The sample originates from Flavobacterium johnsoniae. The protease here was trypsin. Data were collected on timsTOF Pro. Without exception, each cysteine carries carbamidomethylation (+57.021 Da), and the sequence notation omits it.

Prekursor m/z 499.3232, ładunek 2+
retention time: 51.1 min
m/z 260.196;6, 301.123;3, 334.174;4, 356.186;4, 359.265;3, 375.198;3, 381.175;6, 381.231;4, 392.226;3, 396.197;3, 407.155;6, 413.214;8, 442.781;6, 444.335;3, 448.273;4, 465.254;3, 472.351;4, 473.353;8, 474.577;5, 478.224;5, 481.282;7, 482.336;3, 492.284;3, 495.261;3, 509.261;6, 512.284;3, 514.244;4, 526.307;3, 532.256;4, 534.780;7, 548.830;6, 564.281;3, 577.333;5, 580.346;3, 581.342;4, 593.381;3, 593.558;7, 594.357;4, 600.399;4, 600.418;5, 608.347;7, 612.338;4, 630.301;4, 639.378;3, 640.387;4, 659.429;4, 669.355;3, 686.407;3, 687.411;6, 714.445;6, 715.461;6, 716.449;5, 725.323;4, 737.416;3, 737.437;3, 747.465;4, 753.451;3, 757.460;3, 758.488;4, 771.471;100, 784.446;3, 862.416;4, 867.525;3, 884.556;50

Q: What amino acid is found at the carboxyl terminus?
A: K, lysine.

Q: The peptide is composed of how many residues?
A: Residues: 9.

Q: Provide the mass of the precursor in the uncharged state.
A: 996.632 Da [(m/z − 1.00728) × 2].

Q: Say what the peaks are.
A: 260.196 -> y2, 359.265 -> y3, 413.214 -> internal LGNQ, 442.781 -> y8²⁺, 472.351 -> y4, 526.307 -> b5, 600.399 -> y5, 639.378 -> b6, 714.445 -> y6, 771.471 -> y7, 867.525 -> y8-NH3, 884.556 -> y8

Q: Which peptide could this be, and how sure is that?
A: ILGNQIVIK 99%

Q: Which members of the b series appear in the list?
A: b5 and b6.

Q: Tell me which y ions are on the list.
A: y2, y3, y4, y5, y6, y7 and y8.

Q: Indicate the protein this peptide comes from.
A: Hydrolase or acyltransferase (Alpha/beta hydrolase superfamily)-like protein (Fjoh_2741, A5FGA9), residues 271 to 279.